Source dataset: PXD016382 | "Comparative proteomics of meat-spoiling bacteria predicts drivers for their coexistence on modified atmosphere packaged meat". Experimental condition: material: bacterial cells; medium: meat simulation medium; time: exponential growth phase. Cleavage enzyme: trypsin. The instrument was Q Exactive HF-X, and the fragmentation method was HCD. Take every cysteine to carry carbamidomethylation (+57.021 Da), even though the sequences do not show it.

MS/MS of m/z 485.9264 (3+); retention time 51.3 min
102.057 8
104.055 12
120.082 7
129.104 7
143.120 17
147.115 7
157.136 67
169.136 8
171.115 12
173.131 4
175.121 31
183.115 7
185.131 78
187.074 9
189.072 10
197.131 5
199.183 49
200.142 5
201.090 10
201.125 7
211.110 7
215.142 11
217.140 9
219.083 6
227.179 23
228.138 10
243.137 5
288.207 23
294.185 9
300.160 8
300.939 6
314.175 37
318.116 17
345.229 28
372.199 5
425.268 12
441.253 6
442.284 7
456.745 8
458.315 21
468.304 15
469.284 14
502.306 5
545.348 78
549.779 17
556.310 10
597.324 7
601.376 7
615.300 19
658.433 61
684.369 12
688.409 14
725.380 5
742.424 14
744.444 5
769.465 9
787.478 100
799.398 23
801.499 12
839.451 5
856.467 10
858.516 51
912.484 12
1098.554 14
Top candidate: ILMGELDQMHLR [very strong, 99%]
Mods: none; Theoretical neutral mass: 1454.7374 Da; Precursor mass error: +13.7 ppm; Matched intensity: 26%; Bond coverage: 9 of 11; Observed mass: 1454.757 Da; Order not shown by the fragments: G4-E5
Peak assignments:
102.06 → imm. E
104.06 → imm. M
175.12 → y1
199.18 → a2
227.18 → b2
288.21 → y2
300.16 → internal GEL
318.12 → internal MGE
425.27 → y3
456.75 → y7²⁺
549.78 → y9²⁺
556.31 → y4
615.30 → y10²⁺
684.37 → y5
799.40 → y6
912.48 → y7
1098.55 → y9
Another precursor seems to contribute: LAELSLGLR [z=2] - b2 185.13, b3 314.18, y3 345.23, y4 458.32, y5 545.35, y6 658.43, y7 787.48, y8 858.52